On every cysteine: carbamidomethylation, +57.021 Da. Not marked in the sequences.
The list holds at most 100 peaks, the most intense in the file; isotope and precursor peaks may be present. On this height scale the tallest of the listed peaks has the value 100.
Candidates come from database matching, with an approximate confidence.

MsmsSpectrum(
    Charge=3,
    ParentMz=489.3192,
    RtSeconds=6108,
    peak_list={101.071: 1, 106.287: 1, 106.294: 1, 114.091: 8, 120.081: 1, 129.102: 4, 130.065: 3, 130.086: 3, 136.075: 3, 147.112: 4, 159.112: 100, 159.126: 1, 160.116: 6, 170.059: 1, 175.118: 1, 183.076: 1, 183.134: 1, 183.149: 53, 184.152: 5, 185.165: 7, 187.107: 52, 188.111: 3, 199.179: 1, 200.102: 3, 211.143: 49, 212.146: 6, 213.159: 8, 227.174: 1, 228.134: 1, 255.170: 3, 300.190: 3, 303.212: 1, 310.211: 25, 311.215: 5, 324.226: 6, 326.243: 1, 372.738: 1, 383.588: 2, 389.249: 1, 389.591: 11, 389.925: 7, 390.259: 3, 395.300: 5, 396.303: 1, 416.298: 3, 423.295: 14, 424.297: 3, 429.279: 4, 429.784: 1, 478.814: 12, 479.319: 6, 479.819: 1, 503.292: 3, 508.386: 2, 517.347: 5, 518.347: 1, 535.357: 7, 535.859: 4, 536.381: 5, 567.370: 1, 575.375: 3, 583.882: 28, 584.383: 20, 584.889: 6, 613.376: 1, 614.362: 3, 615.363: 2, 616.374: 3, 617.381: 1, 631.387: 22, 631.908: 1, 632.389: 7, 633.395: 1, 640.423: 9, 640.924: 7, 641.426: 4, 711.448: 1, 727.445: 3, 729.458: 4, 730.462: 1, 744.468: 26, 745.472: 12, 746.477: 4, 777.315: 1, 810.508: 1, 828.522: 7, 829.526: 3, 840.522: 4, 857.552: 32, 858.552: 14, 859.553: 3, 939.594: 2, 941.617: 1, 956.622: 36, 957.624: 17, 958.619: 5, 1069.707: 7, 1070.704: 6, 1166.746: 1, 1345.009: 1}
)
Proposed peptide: SVLPIVLLNTLRK (0.99)
Modifications: none
Calculated monoisotopic mass: 1464.9392 Da
Source protein: Ubiquitin carboxyl-terminal hydrolase 6 (UBP6, P43593)
Species: Saccharomyces cerevisiae
Neutral mass: 1464.936 Da
Residues whose order the peaks leave open: S1-V2
Peak labels: 129.10 is y1-H2O, 130.09 is y1-NH3, 147.11 is y1, 159.11 is a2, 160.12 is a2 M+1, 183.15 is int LP-CO, 184.15 is int LP-CO M+1, 185.17 is int VL-CO, 187.11 is b2, 188.11 is b2 M+1, 199.18 is int LL-CO, 211.14 is int LP, 212.15 is int LP M+1, 213.16 is int VL, 227.17 is int LL, 228.13 is int LN, 300.19 is b3, 303.21 is y2, 310.21 is int VLP, 311.22 is int VLP M+1, 324.23 is int LPI, 326.24 is int IVL, 372.74 is y6^2, 389.59 is y10^3, 389.93 is y10^3 M+1, 390.26 is y10^3 M+2, 416.30 is y3, 423.30 is int VLPI, 424.30 is int VLPI M+1, 429.28 is y7^2, 429.78 is y7^2 M+1, 478.81 is y8^2, 479.32 is y8^2 M+1, 479.82 is y8^2 M+2, 517.35 is y4, 518.35 is y4 M+1, 535.36 is y9^2, 535.86 is y9^2 M+1, 536.38 is int PIVLL, 583.88 is y10^2, 584.38 is y10^2 M+1, 584.89 is y10^2 M+2, 613.38 is y5-H2O, 614.36 is y5-NH3, 615.36 is y5-NH3 M+1, 631.39 is y5, 631.91 is y11-NH3^2, 632.39 is y5 M+1, 633.40 is y5 M+2, 640.42 is y11^2, 640.92 is y11^2 M+1, 641.43 is y11^2 M+2, 727.45 is y6-NH3, 744.47 is y6, 745.47 is y6 M+1, 746.48 is y6 M+2, 840.52 is y7-NH3, 857.55 is y7, 858.55 is y7 M+1, 859.55 is y7 M+2, 939.59 is y8-NH3, 956.62 is y8, 957.62 is y8 M+1, 1069.71 is y9, 1070.70 is y9 M+1, 1166.75 is y10

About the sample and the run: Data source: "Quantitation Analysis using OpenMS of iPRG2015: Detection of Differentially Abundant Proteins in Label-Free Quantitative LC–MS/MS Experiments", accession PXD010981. Species of origin: Saccharomyces cerevisiae. Sample conditions: strain: S288c (ATCC 204508); material: tryptic digest of whole cells with spiked-in protein digests; spike-in mixture: sample 1. Proteins were digested with trypsin. Mass spectrometer: Q Exactive. Fragmentation method: HCD.